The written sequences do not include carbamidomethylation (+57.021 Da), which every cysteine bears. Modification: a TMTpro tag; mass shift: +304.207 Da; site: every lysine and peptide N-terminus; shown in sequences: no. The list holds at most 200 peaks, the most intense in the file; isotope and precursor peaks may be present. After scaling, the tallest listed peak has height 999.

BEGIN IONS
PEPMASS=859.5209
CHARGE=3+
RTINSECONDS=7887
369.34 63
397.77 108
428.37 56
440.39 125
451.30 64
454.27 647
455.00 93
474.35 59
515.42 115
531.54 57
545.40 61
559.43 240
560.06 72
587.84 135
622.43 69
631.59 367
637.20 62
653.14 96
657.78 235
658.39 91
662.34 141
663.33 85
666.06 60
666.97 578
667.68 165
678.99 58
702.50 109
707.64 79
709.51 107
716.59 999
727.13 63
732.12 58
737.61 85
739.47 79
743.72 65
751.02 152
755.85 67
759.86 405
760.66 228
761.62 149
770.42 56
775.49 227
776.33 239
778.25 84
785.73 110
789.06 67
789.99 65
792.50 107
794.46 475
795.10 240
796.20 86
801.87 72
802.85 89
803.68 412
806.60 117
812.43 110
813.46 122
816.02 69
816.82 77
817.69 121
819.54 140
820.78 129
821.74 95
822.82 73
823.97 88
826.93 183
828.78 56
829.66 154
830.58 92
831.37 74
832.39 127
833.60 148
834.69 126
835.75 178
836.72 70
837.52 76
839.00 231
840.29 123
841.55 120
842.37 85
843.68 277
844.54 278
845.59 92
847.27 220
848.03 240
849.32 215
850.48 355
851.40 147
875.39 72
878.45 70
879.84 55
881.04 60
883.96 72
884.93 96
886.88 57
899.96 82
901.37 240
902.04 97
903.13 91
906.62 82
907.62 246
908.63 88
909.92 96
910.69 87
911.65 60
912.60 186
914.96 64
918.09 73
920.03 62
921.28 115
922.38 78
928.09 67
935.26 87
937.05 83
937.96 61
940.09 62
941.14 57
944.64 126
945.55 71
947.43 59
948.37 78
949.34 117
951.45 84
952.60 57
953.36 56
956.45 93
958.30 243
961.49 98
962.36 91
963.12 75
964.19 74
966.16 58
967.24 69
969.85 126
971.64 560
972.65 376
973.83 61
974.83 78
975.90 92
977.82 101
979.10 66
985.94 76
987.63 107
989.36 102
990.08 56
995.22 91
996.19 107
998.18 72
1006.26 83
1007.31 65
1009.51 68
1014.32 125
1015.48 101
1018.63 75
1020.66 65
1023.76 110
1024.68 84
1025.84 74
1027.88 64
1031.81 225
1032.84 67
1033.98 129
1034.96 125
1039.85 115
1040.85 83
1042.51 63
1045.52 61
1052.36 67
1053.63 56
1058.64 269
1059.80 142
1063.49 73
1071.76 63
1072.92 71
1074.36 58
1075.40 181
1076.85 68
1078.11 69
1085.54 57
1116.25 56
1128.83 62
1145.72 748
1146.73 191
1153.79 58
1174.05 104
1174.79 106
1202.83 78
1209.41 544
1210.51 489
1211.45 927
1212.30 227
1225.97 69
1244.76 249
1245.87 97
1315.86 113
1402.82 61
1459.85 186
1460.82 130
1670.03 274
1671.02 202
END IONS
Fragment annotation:
- y4, 428.37
- b3^2, 454.27
- y5, 515.42
- b5^2, 559.43
- b7^2, 631.59
- y13^2, 658.39
- y6, 662.34
- b8^2, 666.97
- b9^2, 716.59
- b1, 737.61
- b10^2, 759.86
- y7, 775.49
- b2 or b11-H2O^2, 794.46
- b11^2, 803.68
- y17^2, 835.75
- b3, 907.62
- b3+i, 908.63
- b14^2, 958.30
- y9, 971.64
- y9+i, 972.65
- b15^2, 1031.81
- y10, 1058.64
- y10+i, 1059.80
- b16^2, 1075.40
- y11, 1145.72
- y11+i, 1146.73
- b6, 1174.79
- y12, 1244.76
- y12+i, 1245.87
- y13 or b8-NH3, 1315.86
- y14, 1402.82
- y15, 1459.85
- y15+i, 1460.82
- y17, 1670.03
- y17+i, 1671.02
Candidate peptides:
1. KGLPLGSAVSSPVLFSPVGR [0.99]
Modified residues: only the fixed ones; Formula: C106[13C]14H200N26[15N]4O31; Precursor mass error: +2.4 ppm; Explained intensity: 35%; Protein: Nuclear pore complex protein Nup133 (NUP133, Q8WUM0); Residues: 35-54; Species: Homo sapiens; Residues whose order the peaks leave open: G2-L3, P4-L5, P12-V13, P17-R20

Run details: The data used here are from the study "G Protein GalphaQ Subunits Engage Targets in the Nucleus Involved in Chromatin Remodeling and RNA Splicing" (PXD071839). The sample comes from Homo sapiens. Conditions of this sample: strain: HEK293A; material: cells; extract: streptavidin pulldown of biotinylated proteins; multiplexed conditions: Galphaq(Q209L)-TurboID, Galphaq(wild type)-TurboID, TurboID-CaaX control. Proteolysis: trypsin. Recorded with CID fragmentation (instrument: Orbitrap Fusion). Fragment m/z values are accurate only to about 0.5.